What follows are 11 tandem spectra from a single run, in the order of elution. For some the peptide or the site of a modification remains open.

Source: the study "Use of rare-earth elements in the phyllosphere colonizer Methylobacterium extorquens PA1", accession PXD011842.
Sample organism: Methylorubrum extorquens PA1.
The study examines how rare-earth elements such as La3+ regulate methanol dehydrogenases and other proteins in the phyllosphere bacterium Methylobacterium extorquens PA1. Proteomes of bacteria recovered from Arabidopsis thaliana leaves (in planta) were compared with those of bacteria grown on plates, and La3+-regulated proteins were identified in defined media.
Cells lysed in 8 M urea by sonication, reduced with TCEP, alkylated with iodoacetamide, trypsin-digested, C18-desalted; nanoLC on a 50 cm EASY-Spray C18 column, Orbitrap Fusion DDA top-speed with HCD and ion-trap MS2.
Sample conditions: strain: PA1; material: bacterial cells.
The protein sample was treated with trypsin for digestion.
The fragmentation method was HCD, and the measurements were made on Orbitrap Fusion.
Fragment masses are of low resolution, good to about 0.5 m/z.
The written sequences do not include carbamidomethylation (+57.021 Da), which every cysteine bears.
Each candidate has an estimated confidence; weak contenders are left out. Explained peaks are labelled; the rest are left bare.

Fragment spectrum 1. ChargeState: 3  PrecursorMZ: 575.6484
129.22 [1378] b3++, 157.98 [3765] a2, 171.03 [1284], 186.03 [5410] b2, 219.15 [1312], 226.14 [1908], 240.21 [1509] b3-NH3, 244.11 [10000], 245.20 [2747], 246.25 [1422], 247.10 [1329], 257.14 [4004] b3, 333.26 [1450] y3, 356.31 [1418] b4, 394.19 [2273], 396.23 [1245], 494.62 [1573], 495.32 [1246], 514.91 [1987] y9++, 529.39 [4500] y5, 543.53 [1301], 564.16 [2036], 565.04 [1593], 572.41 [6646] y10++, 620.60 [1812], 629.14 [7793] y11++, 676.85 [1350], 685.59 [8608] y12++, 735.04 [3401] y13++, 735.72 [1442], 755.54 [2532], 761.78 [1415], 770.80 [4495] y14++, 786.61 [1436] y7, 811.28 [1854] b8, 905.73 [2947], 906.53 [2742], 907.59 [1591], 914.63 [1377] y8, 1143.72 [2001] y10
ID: NAAVLIN(+0.98)NQKEPVGTR - weak; or NAAVLINN(+0.98)QKEPVGTR - very weak
The fragments leave the site open.

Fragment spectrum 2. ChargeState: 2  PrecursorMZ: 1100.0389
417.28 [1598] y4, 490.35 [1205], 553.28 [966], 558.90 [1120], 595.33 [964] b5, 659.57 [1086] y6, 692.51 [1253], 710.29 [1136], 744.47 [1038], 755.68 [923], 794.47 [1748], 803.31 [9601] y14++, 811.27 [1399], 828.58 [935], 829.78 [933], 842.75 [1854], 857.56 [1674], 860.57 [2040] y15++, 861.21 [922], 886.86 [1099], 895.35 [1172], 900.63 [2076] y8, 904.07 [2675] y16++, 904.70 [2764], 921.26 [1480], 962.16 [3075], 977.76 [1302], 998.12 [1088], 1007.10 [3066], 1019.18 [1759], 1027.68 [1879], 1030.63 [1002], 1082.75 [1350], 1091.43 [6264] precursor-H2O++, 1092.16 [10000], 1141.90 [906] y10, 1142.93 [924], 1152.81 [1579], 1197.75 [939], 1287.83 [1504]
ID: NYDSN(+0.98)NFSDLKQINKGNVK - weak; or NYDSNN(+0.98)FSDLKQINKGNVK - very weak
The fragments leave the site open.

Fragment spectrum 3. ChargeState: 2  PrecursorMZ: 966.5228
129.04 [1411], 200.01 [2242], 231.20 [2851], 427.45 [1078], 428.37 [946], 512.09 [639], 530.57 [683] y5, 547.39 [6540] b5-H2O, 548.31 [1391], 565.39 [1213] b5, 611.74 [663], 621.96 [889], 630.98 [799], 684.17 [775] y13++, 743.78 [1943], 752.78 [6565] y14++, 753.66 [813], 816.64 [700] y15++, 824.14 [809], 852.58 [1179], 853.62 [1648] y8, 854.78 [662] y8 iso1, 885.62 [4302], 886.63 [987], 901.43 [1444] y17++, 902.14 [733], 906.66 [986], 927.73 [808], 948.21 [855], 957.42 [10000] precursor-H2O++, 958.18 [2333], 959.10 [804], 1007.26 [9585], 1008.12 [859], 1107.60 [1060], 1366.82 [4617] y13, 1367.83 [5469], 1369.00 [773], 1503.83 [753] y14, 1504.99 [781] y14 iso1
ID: EVAKHPETGEPILANLGR via the M+1 peak - strong

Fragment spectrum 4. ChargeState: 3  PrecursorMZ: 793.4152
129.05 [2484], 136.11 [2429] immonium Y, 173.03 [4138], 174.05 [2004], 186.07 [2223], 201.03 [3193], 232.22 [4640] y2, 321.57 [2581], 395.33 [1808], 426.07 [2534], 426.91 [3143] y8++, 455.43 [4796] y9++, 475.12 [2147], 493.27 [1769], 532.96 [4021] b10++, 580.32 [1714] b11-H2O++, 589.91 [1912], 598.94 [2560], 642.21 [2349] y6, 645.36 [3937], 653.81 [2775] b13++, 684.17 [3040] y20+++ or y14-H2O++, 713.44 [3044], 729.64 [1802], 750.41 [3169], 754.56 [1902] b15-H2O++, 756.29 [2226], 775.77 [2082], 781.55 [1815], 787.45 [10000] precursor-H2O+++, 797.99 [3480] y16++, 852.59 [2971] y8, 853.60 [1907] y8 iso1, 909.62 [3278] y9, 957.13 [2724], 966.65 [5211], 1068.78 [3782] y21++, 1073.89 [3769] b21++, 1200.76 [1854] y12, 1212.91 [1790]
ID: LKSHTSEPLAIAGYGPLHASDGR via the M+1 peak - strong

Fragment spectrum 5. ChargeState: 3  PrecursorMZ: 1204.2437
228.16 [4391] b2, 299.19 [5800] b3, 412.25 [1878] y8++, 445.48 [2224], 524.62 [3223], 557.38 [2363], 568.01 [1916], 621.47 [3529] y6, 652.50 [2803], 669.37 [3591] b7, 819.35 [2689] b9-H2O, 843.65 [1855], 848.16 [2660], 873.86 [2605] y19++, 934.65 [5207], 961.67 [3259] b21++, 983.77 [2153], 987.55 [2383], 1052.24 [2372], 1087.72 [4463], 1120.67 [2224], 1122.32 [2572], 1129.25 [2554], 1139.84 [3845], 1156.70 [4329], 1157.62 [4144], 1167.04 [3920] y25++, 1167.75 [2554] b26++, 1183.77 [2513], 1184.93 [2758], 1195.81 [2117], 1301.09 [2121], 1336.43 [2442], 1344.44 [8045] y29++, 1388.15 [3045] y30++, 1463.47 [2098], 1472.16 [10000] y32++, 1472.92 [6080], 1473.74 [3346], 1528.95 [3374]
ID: NLAGGQQPASPGTVGAMNNVGAGQGVGN(+0.98)KPGSDQTSSAK - very weak; or NLAGGQQPASPGTVGAMNN(+0.98)VGAGQGVGNKPGSDQTSSAK - very weak; or NLAGGQQPASPGTVGAMN(+0.98)NVGAGQGVGNKPGSDQTSSAK - very weak; or NLAGGQQPASPGTVGAMNNVGAGQ(+0.98)GVGNKPGSDQTSSAK - very weak
The fragments leave the site open.

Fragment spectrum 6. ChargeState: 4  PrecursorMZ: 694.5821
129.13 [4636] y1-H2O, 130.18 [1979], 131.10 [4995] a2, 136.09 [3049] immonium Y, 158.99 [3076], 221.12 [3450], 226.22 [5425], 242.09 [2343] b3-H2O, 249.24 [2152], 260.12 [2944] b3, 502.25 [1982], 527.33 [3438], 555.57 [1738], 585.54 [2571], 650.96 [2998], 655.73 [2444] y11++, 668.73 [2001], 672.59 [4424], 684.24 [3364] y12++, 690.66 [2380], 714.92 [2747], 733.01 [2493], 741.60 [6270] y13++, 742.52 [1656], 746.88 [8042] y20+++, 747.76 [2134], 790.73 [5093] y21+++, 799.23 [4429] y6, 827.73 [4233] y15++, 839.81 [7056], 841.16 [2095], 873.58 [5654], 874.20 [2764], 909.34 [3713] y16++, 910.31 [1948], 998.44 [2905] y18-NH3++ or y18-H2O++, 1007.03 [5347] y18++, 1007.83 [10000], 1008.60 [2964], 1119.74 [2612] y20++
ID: SATFMPKPVYGDNGSGMHVHQ(+0.98)SIWK - weak; or SATFMPKPVYGDN(+0.98)GSGMHVHQSIWK - very weak
The fragments leave the site open.

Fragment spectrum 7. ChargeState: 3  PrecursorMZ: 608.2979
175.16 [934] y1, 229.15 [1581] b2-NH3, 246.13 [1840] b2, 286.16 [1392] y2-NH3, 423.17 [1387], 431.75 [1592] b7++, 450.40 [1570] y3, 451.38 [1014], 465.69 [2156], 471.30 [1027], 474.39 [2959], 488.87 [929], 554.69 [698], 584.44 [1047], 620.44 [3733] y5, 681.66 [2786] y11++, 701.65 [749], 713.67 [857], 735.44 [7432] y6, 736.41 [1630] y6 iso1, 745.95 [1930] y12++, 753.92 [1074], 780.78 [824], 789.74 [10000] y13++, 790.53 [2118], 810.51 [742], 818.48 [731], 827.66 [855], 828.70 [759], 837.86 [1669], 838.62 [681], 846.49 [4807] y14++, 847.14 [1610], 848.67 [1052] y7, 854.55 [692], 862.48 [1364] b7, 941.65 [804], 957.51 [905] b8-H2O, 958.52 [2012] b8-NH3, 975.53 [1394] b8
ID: MNSEERDIIN(+0.98)GIFQR - very strong

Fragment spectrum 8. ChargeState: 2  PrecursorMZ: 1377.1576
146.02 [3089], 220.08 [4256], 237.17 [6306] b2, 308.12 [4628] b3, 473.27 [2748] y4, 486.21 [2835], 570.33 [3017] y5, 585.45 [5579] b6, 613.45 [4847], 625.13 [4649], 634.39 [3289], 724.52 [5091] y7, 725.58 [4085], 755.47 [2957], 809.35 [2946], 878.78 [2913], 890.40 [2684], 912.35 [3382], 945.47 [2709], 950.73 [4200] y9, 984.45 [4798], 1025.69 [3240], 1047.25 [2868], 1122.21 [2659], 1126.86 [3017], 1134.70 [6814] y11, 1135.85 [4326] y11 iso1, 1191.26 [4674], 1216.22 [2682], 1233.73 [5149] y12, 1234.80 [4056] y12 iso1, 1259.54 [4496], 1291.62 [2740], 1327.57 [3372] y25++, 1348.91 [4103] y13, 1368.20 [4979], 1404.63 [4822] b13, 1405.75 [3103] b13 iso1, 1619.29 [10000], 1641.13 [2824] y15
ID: VHAYGGPEAMVYEDVPSPEPGPGQIR via the M+1 peak - strong

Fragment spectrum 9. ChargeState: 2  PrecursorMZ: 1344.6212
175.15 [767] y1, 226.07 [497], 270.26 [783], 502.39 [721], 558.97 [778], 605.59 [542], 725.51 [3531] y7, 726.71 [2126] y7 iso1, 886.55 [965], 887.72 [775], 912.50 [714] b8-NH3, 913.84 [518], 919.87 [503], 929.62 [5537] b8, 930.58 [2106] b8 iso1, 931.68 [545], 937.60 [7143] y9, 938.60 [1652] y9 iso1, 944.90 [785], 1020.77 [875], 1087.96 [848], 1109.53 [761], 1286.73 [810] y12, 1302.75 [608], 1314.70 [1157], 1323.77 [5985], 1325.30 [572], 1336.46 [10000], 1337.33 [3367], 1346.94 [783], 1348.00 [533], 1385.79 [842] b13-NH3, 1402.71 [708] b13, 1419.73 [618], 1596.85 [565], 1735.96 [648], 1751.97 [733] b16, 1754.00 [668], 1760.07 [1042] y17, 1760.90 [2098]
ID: (+43.01)-AYGLRPIDGPFGDFSDPDGYTSAAR - very weak

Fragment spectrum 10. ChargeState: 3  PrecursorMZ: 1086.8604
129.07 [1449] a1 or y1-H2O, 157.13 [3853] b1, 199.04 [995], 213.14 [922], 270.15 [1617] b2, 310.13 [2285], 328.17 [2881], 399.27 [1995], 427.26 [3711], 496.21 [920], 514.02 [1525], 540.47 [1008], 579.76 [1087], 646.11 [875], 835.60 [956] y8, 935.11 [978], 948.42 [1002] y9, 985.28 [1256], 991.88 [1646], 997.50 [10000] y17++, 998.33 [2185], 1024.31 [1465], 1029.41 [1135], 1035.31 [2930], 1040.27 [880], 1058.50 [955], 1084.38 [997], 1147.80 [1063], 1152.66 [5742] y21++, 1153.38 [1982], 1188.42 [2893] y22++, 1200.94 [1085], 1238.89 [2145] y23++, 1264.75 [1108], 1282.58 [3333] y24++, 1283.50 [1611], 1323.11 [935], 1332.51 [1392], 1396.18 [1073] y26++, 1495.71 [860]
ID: (+43.01)-LLPTEVSTAPAAAEREEEEEDLNADAVFAK - weak

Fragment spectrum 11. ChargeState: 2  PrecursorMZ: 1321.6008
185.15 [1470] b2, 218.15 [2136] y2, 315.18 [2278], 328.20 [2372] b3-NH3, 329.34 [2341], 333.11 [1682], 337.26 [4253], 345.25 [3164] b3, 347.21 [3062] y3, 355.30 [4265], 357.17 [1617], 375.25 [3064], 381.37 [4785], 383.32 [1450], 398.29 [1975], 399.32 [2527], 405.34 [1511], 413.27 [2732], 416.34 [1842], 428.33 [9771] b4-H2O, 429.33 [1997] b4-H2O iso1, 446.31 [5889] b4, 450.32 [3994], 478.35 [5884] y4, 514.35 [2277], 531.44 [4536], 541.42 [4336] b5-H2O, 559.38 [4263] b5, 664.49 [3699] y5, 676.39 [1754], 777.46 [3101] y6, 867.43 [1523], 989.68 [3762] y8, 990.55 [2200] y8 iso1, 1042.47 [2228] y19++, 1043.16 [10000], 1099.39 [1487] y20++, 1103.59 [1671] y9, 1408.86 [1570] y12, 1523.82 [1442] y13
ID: IACTLPFGDGSN(+0.98)GTFNPDLWMEAK - strong